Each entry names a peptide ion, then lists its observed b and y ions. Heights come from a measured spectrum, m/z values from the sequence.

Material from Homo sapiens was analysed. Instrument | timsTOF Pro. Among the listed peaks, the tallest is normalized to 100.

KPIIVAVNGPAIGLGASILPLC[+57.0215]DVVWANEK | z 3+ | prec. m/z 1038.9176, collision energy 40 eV
[390.198, 28] y3,[446.784, 54] b9^2,[452.323, 18] b4,
[461.235, 36] y4,[530.829, 51] b11^2,[551.392, 49] b5,
[587.371, 54] b12^2,[615.882, 67] b13^2,[622.429, 41] b6,
[647.315, 21] y5,[665.827, 57] y11^2,[672.424, 66] b14^2,
[700.935, 40] b15^2,[721.497, 52] b7,[722.369, 76] y12^2,
[736.453, 62] b16^2,[746.383, 8] y6,[778.911, 53] y13^2,
[779.969, 72] b17^2,[822.427, 40] y14^2,[835.540, 8] b8,
[836.511, 100] b18^2,[845.452, 28] y7,[886.456, 40] y16^2,
[892.561, 30] b9,[893.053, 63] b19^2,[941.580, 38] b20^2,
[960.479, 16] y8,[971.509, 44] y18^2,[1028.051, 57] y19^2,
[1060.651, 44] b11,[1078.137, 61] b22^2,[1112.096, 32] y21^2,
[1120.509, 42] y9,[1135.651, 9] b23^2,[1140.606, 51] y22^2,
[1173.735, 17] b12,[1185.185, 8] b24^2,[1197.628, 27] y23^2,
[1230.757, 9] b13,[1233.593, 31] y10,[1234.719, 54] b25^2,
[1327.759, 44] b26^2,[1330.646, 40] y11,[1343.841, 46] b14,
[1443.730, 35] y12

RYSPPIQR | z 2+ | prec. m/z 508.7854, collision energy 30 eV
[303.178, 100] y2,[320.172, 83] b2,[407.204, 68] b3,
[416.262, 70] y3,[504.257, 78] b4,[513.314, 82] y4,
[601.309, 76] b5,[610.367, 41] y5,[697.399, 56] y6,
[714.393, 74] b6,[842.452, 56] b7,[860.462, 55] y7

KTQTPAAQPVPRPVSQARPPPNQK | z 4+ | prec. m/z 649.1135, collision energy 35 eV
[230.150, 80] b2,[349.695, 92] b7^2,[358.208, 79] b3,
[413.725, 55] b8^2,[459.256, 77] b4,[486.267, 12] y4,
[583.320, 22] y5,[627.346, 54] b6,[680.373, 100] y6,
[826.442, 23] b8,[843.968, 44] b16^2,[884.502, 50] y16^2,
[907.511, 34] y8,[948.532, 88] y17^2,[984.050, 11] y18^2,
[1019.569, 63] y19^2,[1068.095, 54] y20^2,[1118.619, 84] y21^2,
[1119.616, 62] b11,[1122.601, 11] y10,[1318.723, 28] y12